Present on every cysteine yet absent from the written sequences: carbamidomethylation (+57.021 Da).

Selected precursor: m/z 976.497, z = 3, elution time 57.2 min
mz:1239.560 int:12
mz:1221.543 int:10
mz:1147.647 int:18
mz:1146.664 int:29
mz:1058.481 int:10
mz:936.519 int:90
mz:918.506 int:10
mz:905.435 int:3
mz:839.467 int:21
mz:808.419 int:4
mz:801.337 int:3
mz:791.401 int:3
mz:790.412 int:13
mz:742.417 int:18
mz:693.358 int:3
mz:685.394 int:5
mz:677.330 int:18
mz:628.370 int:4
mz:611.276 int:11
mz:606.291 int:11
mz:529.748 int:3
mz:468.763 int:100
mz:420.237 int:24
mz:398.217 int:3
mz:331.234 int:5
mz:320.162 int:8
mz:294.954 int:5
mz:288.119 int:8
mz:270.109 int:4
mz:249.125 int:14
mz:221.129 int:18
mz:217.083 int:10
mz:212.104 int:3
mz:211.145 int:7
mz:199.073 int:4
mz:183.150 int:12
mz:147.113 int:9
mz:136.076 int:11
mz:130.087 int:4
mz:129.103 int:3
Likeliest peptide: TFASGPEEGLSYLAASEAPLPPGGPAEAIK
Probability correct: 90%
Modified residues: none; Theoretical neutral mass: 2926.4600 Da; Intensity explained: 82%; Source protein: Archaemetzincin-1 (AMZ1, Q400G9); Residues: 376-405
What each peak is:
mz:1239.560 int:12 <b(12)+>
mz:1221.543 int:10 <b(12)-H2O+>
mz:1147.647 int:18 <n/a>
mz:1146.664 int:29 <y(12)+>
mz:1058.481 int:10 <b(11)-H2O+>
mz:936.519 int:90 <y(10)+>
mz:918.506 int:10 <y(10)-H2O+>
mz:905.435 int:3 <n/a>
mz:839.467 int:21 <y(9)+>
mz:808.419 int:4 <n/a>
mz:801.337 int:3 <n/a>
mz:791.401 int:3 <n/a>
mz:790.412 int:13 <n/a>
mz:742.417 int:18 <y(8)+>
mz:693.358 int:3 <n/a>
mz:685.394 int:5 <y(7)+>
mz:677.330 int:18 <n/a>
mz:628.370 int:4 <y(6)+>
mz:611.276 int:11 <n/a>
mz:606.291 int:11 <n/a>
mz:529.748 int:3 <n/a>
mz:468.763 int:100 <y(10)++>
mz:420.237 int:24 <y(9)++>
mz:398.217 int:3 <n/a>
mz:331.234 int:5 <y(3)+>
mz:320.162 int:8 <b(3)+>
mz:294.954 int:5 <n/a>
mz:288.119 int:8 <internal ASE>
mz:270.109 int:4 <internal ASE-H2O>
mz:249.125 int:14 <b(2)+>
mz:221.129 int:18 <a(2)+>
mz:217.083 int:10 <internal SE>
mz:212.104 int:3 <internal PGG>
mz:211.145 int:7 <internal PL>
mz:199.073 int:4 <internal SE-H2O>
mz:183.150 int:12 <internal PL-CO>
mz:147.113 int:9 <y(1)+>
mz:136.076 int:11 <imm(Y)>
mz:130.087 int:4 <y(1)-NH3+>
mz:129.103 int:3 <y(1)-H2O+>

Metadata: The sample was sourced from Homo sapiens. Fragmentation = HCD.